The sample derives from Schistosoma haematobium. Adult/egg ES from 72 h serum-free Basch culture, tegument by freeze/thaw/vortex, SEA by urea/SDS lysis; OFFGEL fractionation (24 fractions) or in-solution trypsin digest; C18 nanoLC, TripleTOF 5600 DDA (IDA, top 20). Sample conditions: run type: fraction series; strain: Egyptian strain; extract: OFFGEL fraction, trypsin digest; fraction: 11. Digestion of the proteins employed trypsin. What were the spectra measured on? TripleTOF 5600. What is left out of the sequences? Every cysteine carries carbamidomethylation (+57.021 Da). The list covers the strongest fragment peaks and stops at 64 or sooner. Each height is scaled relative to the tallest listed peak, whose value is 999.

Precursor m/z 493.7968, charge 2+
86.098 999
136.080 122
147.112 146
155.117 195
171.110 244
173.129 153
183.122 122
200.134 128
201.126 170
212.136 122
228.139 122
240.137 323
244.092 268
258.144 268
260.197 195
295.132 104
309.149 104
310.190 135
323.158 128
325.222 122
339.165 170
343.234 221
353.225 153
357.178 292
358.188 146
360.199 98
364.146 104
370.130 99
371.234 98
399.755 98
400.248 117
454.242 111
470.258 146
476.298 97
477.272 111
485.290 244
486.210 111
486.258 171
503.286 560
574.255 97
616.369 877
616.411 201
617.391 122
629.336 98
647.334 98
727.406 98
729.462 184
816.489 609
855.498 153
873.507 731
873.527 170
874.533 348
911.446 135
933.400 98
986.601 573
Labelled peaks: {"147.112": "y1", "260.197": "y2", "503.286": "y4", "616.369": "y5", "729.462": "y6", "816.489": "y7", "873.507": "y8", "171.110": "b2", "258.144": "b3", "371.234": "b4", "727.406": "b7", "486.258": "y4-NH3", "855.498": "y8-H2O", "240.137": "b3-H2O", "353.225": "b4-H2O", "343.234": "a4", "485.290": "prec-NH3 2+", "244.092": "int NE", "339.165": "int INE-H2O", "357.178": "int INE", "86.098": "immonium L/I"}
Candidate: LGSIINEIK [99%]
Elemental formula: C44H79N11O14
Mass error: -1.8 ppm
Intensity explained: 59%
Bond coverage: 7 of 8
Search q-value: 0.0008
Neutral mass: 985.579 Da